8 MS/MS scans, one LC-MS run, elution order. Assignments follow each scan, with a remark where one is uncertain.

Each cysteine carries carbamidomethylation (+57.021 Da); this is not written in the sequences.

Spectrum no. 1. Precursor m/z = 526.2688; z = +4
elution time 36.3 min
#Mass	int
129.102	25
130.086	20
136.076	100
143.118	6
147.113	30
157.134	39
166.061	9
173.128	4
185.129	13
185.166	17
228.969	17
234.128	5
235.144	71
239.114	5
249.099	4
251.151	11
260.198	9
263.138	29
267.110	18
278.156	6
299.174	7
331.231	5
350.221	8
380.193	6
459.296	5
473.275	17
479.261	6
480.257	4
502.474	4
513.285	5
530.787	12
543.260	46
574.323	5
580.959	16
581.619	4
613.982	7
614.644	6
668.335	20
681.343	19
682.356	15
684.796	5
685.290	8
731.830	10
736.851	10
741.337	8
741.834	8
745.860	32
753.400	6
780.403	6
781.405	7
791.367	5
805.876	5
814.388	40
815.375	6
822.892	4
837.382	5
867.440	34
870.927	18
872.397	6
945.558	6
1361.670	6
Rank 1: VYVIHEWDDTQK(me)DQALK [80%]
Peak assignments: 129.10 y1-H2O, 130.09 y1-NH3, 136.08 immonium Y, 147.11 y1, 157.13 int. AL-CO, 185.13 int. AL, 235.14 a2, 239.11 int. HE-CO, 249.10 int. HE-H2O, 251.15 int. IH, 260.20 y2, 263.14 b2, 267.11 int. HE, 331.23 y3, 350.22 int. VIH, 380.19 int. IHE, 459.30 y4, 473.28 y8(2+), 479.26 int. VIHE, 513.29 int. YVIH, 530.79 y9(2+), 543.26 y13(3+), 574.32 y5, 580.96 y14(3+), 613.98 y15(3+), 668.34 y16(3+), 681.34 y11(2+), 736.85 y12-H2O(2+), 745.86 y12(2+), 805.88 y13-NH3(2+), 814.39 y13(2+), 870.93 y14(2+), 1361.67 y11

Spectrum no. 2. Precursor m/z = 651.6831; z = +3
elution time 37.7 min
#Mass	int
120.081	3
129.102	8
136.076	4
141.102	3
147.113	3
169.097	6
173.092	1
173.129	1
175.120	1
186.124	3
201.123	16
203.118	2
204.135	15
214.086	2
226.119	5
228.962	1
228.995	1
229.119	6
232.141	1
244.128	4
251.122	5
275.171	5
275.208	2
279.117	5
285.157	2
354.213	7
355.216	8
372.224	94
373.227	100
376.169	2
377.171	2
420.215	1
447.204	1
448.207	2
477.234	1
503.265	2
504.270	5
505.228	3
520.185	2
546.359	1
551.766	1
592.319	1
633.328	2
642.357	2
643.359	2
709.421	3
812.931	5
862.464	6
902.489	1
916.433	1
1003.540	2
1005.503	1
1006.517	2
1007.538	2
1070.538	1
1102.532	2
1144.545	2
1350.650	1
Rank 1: DLVTVREDDTVYTAVKK with an M+1 precursor [90%]
Modified residues: none
Molecular formula: C85H142N22O30
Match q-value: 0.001
Peak assignments: 129.10 y1-H2O, 136.08 immonium Y, 147.11 y1, 201.12 a2, 229.12 b2, 275.21 y2, 355.22 y6(2+), 504.27 y9-NH3(2+), 546.36 y5, 709.42 y6, 812.93 y14(2+), 862.46 y15(2+), 1007.54 y9-NH3, 1144.55 b10

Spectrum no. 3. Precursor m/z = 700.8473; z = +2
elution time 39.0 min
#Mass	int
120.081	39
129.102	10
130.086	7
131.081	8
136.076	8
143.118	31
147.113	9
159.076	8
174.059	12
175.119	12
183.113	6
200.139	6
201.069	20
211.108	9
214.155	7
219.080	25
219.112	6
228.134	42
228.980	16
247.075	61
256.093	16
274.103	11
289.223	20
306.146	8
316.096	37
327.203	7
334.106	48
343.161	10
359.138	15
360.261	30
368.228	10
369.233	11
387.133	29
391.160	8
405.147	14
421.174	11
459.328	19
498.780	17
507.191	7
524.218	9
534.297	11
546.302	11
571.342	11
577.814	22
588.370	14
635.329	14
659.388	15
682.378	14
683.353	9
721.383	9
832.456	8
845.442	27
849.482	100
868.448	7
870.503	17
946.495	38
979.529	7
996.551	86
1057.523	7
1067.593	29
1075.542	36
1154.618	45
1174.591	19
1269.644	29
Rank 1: MDSAFFNEVAK(me)K [90%]
Modified residues: methylation on K11
Molecular formula: C63H97N15O19S
Mass error: -0.4 ppm
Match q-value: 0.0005
Peak assignments: 120.08 immonium F, 129.10 y1-H2O, 130.09 y1-NH3, 131.08 int. SA-CO, 147.11 y1, 159.08 int. SA, 214.16 int. AK(me), 219.08 a2, 219.11 int. AF, 247.08 b2, 256.09 int. DSA-H2O, 274.10 int. DSA, 289.22 y2, 306.15 int. SAF, 316.10 b3-H2O, 334.11 b3, 343.16 int. NEV, 360.26 y3, 387.13 b4-H2O, 391.16 int. FNE, 405.15 b4, 421.17 int. DSAF, 459.33 y4, 498.78 y8(2+), 534.30 y9(2+), 571.34 y5-NH3, 577.81 y10(2+), 588.37 y5, 635.33 y11(2+), 832.46 y7-NH3, 849.48 y7, 979.53 y8-NH3, 996.55 y8, 1067.59 y9, 1154.62 y10, 1269.64 y11

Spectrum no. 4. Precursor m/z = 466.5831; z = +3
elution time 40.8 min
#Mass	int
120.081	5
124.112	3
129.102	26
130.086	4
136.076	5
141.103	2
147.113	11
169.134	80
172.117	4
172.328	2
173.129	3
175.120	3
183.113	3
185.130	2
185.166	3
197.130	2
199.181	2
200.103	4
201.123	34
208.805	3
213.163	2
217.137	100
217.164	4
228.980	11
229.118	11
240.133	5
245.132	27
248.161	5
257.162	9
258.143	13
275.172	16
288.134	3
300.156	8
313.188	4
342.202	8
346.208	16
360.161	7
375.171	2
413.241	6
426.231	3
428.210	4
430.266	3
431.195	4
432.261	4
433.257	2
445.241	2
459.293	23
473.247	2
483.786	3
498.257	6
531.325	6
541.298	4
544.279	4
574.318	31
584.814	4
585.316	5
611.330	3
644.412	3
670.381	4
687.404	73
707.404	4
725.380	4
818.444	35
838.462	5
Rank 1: DLSDKLNISYTK with an M+1 precursor [90%]
Modified residues: none
Molecular formula: C61H101N15O22
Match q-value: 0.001
Peak assignments: 129.10 y1-H2O, 130.09 y1-NH3, 136.08 immonium Y, 147.11 y1, 201.12 a2, 229.12 b2, 248.16 y2, 483.79 y8(2+), 498.26 y4, 541.30 y9(2+), 584.81 y10(2+), 585.32 y10(2+) M+1, 611.33 y5, 725.38 y6, 838.46 y7

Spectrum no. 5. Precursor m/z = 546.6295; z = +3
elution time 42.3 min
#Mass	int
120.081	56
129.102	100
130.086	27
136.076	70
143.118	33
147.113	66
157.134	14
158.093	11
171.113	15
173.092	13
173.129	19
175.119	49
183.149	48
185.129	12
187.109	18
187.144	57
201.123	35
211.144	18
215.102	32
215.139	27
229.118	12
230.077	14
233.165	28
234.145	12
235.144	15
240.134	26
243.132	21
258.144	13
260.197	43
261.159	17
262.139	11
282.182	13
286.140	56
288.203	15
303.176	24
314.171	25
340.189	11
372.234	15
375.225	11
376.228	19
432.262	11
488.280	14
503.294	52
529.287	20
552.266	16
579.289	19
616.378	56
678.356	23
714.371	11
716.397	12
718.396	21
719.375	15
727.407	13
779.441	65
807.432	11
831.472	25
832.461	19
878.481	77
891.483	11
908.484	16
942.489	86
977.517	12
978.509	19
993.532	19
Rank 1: PLEVEKPELDAEIR [99%]
Modified residues: none
Molecular formula: C72H120N18O25
Mass error: -0.3 ppm
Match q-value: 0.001
Peak assignments: 158.09 y1-NH3, 175.12 y1, 183.15 a2, 211.14 b2, 288.20 y2, 340.19 b3, 488.28 y4, 714.37 y12(2+), 716.40 y6, 942.49 y8

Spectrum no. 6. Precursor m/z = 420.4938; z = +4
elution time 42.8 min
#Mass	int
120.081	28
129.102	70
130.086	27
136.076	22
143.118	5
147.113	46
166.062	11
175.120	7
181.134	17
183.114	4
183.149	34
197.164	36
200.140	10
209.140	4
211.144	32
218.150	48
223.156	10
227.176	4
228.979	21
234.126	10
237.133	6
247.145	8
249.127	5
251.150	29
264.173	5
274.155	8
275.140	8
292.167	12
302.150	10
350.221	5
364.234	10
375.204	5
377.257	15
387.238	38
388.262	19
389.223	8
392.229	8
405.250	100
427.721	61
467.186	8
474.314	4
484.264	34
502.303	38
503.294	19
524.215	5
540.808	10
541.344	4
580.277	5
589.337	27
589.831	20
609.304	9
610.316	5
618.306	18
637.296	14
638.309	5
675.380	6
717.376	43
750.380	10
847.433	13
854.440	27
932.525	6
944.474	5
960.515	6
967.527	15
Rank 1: unidentified

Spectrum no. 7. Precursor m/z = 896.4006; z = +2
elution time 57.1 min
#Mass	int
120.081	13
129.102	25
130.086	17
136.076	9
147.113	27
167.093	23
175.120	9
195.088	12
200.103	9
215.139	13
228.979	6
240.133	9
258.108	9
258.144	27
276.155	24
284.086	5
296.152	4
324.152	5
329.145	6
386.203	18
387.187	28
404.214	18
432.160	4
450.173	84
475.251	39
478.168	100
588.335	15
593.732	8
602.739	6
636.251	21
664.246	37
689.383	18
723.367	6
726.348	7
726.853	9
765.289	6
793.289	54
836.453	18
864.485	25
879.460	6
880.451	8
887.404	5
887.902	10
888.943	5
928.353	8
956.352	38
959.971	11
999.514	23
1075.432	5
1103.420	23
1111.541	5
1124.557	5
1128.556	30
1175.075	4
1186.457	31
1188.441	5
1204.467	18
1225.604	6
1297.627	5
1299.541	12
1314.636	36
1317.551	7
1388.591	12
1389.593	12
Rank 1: GD(-h2o)EGHWEYFTLAQEK [55%]; GDE(-h2o)GHWEYFTLAQEK [35%]
Positional isomers that this scan does not fully resolve.
Peak assignments under the best match: 120.08 immonium F, 129.10 y1-H2O, 130.09 y1-NH3, 136.08 immonium Y, 147.11 y1, 167.09 int. GH-CO, 195.09 int. GH, 200.10 int. AQ, 215.14 int. TL, 258.11 int. QE, 258.14 y2-H2O, 276.16 y2, 284.09 b3, 329.15 int. AQE, 386.20 y3-H2O, 387.19 y3-NH3, 404.21 y3, 450.17 a5, 475.25 y4, 478.17 b5, 588.34 y5, 593.73 b10-H2O(2+), 602.74 b10(2+), 636.25 a6, 664.25 b6, 689.38 y6, 726.35 y11(2+), 726.85 y11(2+) M+1, 765.29 a7, 793.29 b7, 836.45 y7, 887.40 precursor-H2O(2+), 887.90 precursor-H2O(2+) M+1, 928.35 a8, 956.35 b8, 999.51 y8, 1075.43 a9, 1103.42 b9, 1128.56 y9, 1186.46 b10-H2O, 1204.47 b10, 1299.54 b11-H2O, 1314.64 y10, 1317.55 b11, 1388.59 b12, 1389.59 b12 M+1

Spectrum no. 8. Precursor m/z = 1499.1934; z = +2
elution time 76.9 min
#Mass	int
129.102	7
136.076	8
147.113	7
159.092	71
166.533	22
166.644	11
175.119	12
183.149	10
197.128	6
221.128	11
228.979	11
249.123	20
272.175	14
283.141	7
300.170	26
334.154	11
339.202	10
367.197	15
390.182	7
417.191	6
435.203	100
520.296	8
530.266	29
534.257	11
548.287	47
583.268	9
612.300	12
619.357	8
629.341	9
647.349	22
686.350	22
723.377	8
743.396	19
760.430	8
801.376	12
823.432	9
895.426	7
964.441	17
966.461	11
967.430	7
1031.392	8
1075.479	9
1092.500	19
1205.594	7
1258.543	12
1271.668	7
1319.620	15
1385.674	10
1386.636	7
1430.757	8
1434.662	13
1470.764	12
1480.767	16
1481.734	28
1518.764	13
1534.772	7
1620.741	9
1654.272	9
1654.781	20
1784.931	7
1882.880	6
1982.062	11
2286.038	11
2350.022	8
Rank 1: TFWLVPIQEDM(ox)WDNIQYDGVYGYK with an M+1 precursor [90%]
Modified residues: oxidation on M11
Molecular formula: C141H194N30O41S
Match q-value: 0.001
Peak assignments: 129.10 y1-H2O, 136.08 immonium Y, 147.11 y1, 159.09 immonium W, 197.13 int. VP, 221.13 a2, 249.12 b2, 272.18 int. WL-CO, 300.17 int. WL, 334.15 int. FW, 339.20 int. PIQ, 367.20 y3, 417.19 b3-H2O, 435.20 b3, 530.27 y4, 548.29 b4, 583.27 int. PIQED, 612.30 y5-NH3, 619.36 a5, 629.34 y5, 647.35 b5, 686.35 y6, 801.38 y7, 964.44 y8, 1075.48 y9-NH3, 1092.50 y9, 1205.59 y10, 1319.62 y11, 1434.66 y12, 1620.74 y13, 2286.04 y19-CH4SO, 2350.02 y19

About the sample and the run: Sample details: organism: Metallosphaera javensis; material: whole cells; treatment: none (host monoculture). Protease for the digest: trypsin. The mass spectrometer used was Orbitrap Exploris 480, with HCD as the fragmentation method.